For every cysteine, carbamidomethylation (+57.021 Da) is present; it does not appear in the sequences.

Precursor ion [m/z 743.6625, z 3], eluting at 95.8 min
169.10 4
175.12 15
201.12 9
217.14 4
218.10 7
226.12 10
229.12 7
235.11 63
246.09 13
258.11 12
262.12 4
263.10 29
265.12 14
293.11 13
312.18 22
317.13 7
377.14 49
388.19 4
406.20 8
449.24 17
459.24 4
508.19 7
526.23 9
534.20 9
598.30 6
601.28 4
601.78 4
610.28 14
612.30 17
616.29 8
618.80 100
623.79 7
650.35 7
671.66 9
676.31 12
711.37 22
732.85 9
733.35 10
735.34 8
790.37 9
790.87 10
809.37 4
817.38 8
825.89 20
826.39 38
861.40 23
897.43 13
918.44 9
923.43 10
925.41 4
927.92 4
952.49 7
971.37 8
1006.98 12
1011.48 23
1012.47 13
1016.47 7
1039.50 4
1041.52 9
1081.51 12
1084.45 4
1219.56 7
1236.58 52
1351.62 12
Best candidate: DFNMAADIDPQNADVYHHR, 99%
Modifications: none; Chemical formula: C95H137N29O32S; Mass error: -2.2 ppm; Explained intensity: 75%; Protein match: Mitochondrial import receptor subunit TOM70 (TOMM70, O94826); Species: Homo sapiens; Precursor neutral mass: 2227.966 Da
Peak identities: y1 175.12; internal DI-CO 201.12; internal NM-CO 218.10; internal PQ 226.12; internal DI 229.12; a2 235.11; internal NM 246.09; internal AAD 258.11; internal FN 262.12; b2 263.10; y2 312.18; internal NMA 317.13; b3 377.14; y3 449.24; b4 508.19; internal PQNAD 526.23; y10-NH3++ 610.28; y4 612.30; y10++ 618.80; y11++ 676.31; y5 711.37; y12++ 732.85; y12++ M+1 733.35; y13++ 790.37; y13++ M+1 790.87; y6-NH3 809.37; y14++ 825.89; y6 826.39; y15++ 861.40; y7 897.43; y8 1011.48; y10-NH3 1219.56; y10 1236.58; y11 1351.62

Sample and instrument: Sample origin: Homo sapiens. Sample conditions: strain: K562; treatment: none (nuclear proteome); extract: nuclear extract, FASP digest; method: label-free, SAX fractionation; fraction: SAX pH 5. The method of fragmentation was HCD.